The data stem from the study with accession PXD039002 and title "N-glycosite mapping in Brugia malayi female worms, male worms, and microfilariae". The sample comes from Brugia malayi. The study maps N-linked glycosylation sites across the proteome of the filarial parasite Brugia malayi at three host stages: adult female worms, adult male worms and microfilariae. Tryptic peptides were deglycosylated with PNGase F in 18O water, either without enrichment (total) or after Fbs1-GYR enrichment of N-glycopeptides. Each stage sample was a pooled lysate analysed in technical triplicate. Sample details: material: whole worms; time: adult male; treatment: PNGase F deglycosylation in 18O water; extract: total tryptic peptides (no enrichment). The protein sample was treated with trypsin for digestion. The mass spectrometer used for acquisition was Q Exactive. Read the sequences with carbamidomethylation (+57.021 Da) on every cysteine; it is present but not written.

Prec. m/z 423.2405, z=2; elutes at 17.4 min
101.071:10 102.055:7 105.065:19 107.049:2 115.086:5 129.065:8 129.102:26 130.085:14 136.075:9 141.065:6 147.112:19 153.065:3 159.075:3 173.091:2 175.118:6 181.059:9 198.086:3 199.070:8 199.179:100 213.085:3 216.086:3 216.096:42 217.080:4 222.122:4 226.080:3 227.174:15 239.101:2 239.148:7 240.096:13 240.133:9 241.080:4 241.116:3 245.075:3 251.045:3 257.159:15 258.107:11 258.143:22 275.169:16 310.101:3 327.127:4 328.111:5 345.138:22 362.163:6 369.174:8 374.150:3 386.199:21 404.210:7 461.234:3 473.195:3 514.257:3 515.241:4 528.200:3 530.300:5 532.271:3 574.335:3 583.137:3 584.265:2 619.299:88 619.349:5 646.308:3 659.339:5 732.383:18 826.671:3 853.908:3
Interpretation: LISQEQK
Certainty: 99%
Alternative assignments: none found
Monoisotopic mass: 844.4654 Da
Intensity explained: 72%
Source protein: Pyruvate kinase (Bma-pyk-1, A0A7I4NLE3)
Position in protein: 24-30
Neutral mass: 844.466 Da
Residues whose order the peaks leave open: none
Assignments: a_2 = 199.179, y_5 = 619.299, internal SQ = 216.096, y_1-H2O = 129.102, internal SQE = 345.138, y_2-NH3 = 258.143, y_3-H2O = 386.199, y_1 = 147.112, y_6 = 732.383, y_2 = 275.169, y_2-H2O = 257.159, b_2 = 227.174, y_1-NH3 = 130.085, internal QE-H2O = 240.096, internal QE = 258.107, immonium Q = 101.071, immonium E = 102.055, y_3 = 404.210, y_4-NH3 = 515.241, internal SQE-H2O = 327.127, internal SQEQ = 473.195, y_4-H2O = 514.257, internal SQ-H2O = 198.086, y_4 = 532.271